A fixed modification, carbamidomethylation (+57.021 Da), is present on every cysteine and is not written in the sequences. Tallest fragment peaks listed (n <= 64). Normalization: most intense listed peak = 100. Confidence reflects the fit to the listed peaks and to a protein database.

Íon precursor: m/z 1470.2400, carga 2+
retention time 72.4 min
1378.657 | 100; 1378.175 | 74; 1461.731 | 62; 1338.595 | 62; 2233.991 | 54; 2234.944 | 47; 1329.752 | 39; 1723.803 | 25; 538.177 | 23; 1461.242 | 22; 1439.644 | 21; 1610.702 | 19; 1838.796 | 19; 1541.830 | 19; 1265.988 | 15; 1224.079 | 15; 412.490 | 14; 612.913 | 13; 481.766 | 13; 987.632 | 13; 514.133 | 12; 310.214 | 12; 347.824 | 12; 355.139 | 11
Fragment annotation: 310.214 -> PLV internal, 1329.752 -> b13, 1338.595 -> y11, 1378.175 -> y25(2+), 1439.644 -> y12, 1461.242 -> precursor-H2O(2+), 1461.731 -> precursor-NH3(2+), 1610.702 -> y14, 1723.803 -> y15, 1838.796 -> y16, 2233.991 -> y20
Best candidate: AIPLVLVSGNHDIGNTPTAETVEEFCR
Estimated probability: 90%
Next best: -
Mods: only the fixed ones | Theoretical neutral mass: 2938.4495 Da | Precursor mass error: +5.4 ppm | Explained intensity: 57% | Backbone bonds with an ion: 7 of 26 | Protein: Serine/threonine-protein phosphatase CPPED1 (CPPED1, Q9BRF8) | Species: Homo sapiens | Stretches of unproven order: A1-I2, P3-V7, S8-H11, G14-N15, P17-R27

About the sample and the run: Derived from Homo sapiens. Protease: trypsin. Ion dissociation was performed by HCD.